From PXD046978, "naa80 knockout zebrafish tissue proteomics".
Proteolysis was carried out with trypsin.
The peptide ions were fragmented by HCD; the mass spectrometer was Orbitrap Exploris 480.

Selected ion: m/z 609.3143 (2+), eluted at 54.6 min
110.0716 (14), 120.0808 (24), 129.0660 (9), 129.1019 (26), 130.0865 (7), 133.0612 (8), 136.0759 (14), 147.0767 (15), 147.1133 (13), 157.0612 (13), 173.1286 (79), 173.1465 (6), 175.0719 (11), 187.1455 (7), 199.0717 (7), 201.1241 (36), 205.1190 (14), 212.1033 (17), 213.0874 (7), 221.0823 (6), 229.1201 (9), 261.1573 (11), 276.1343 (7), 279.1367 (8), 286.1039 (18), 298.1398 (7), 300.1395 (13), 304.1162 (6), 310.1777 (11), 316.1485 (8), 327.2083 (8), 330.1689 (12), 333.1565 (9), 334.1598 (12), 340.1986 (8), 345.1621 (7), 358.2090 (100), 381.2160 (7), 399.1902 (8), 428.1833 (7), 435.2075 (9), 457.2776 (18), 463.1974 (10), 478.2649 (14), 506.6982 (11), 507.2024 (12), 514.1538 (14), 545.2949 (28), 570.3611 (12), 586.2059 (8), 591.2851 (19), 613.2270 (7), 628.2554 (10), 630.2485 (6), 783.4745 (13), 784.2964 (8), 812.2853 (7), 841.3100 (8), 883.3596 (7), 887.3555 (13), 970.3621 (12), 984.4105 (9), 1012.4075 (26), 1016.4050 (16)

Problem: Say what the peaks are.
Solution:
mz,ion
147.11,y1 +K
261.16,y2 +N
358.21,y3 +P
457.28,y4 +V
570.36,y5 +L
783.47,y7 +NV
175.07,b2 +SS
304.12,b3 +E
129.10,y1-H2O
130.09,y1-NH3
340.20,y3-H2O
157.06,b2-H2O
286.10,b3-H2O
147.08,a2
345.16,int MNV

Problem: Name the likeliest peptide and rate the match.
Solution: SSEMNVLVPNK
Est. probability: 0.99

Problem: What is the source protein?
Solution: Adenylyl cyclase-associated protein (cap1, Q6YBS2), residues 422 to 432.

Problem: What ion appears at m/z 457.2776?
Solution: You are looking at y4 at m/z 457.2776, which corresponds to the last 4 residues (VPNK), charge 1+.

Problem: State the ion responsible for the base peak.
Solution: What appears at m/z 358.2090 is y3, namely the last 3 residues (PNK), charge 1+.